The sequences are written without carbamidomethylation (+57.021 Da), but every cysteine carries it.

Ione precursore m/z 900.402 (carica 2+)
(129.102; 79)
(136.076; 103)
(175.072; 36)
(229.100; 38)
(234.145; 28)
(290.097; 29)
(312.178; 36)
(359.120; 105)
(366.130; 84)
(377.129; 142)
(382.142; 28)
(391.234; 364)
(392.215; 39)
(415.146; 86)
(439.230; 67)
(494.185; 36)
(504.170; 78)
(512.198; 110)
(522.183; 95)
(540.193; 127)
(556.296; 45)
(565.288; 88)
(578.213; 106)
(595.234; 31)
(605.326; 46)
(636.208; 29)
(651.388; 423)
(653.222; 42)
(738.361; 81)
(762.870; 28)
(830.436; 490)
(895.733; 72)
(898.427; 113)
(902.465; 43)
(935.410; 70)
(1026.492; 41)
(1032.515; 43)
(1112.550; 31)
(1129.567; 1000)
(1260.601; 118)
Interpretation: SSSDYMPMAPQNVSASK, probability 99%
Modified residues: none; Formula: C74H118N20O28S2; Monoisotopic mass: 1798.7866 Da; Matched intensity: 63%; Source protein: Insulin receptor substrate 4 (IRS4, O14654)
Peak labels: {"y1-H2O": 129.102, "imm(Y)": 136.076, "b2": 175.072, "int MP": 229.100, "y2": 234.145, "int SSD": 290.097, "b4-H2O": 359.120, "int SDY": 366.130, "b4": 377.129, "y4": 392.215, "int PQNV": 439.230, "a5": 512.198, "b5-H2O": 522.183, "b5": 540.193, "y11++": 565.288, "y6": 605.326, "b6-H2O": 653.222, "y8": 830.436, "y10": 1032.515, "y11-NH3": 1112.550, "y11": 1129.567, "y12": 1260.601}

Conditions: The specimen is from Homo sapiens. Fragment ions were generated by HCD.